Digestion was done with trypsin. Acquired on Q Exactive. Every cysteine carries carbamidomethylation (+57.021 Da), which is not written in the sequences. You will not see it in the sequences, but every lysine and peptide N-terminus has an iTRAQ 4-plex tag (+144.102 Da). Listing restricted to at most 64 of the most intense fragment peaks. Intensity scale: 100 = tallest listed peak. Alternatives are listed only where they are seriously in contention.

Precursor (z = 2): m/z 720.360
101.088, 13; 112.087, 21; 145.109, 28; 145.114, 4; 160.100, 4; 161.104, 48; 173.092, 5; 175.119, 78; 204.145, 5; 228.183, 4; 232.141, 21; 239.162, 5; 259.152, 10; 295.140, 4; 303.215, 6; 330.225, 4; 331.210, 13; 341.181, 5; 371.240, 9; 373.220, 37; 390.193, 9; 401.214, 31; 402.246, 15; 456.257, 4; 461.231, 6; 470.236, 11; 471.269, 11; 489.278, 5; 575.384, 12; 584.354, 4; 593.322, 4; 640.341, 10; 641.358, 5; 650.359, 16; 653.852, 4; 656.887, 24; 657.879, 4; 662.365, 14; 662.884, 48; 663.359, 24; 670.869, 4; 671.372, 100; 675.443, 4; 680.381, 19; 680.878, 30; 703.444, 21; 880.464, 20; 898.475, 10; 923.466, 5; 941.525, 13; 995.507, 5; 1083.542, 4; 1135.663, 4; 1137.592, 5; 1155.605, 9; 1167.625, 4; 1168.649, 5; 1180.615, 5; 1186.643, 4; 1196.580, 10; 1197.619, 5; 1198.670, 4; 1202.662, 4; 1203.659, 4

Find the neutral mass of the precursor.
1438.705 Da, the result of (m/z minus 1.00728) times 2.

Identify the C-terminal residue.
It is arginine (R).

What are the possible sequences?
SVASLNRS[+79.9663]PER (near certain, 99%)

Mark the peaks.
immonium R-NH3	112.09
intact tag	145.11
y1	175.12
a1	204.15
b1	232.14
a2	303.22
b2	331.21
y3	401.21
b3	402.25
y4-H3PO4	470.24
b4-H2O	471.27
b4	489.28
b5-H2O	584.35
precursor-H3PO4(2+)	671.37
b8-H3PO4	941.53
b10-H3PO4	1167.63

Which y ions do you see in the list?
y1 and y3.

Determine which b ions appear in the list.
b1, b2, b3 and b4.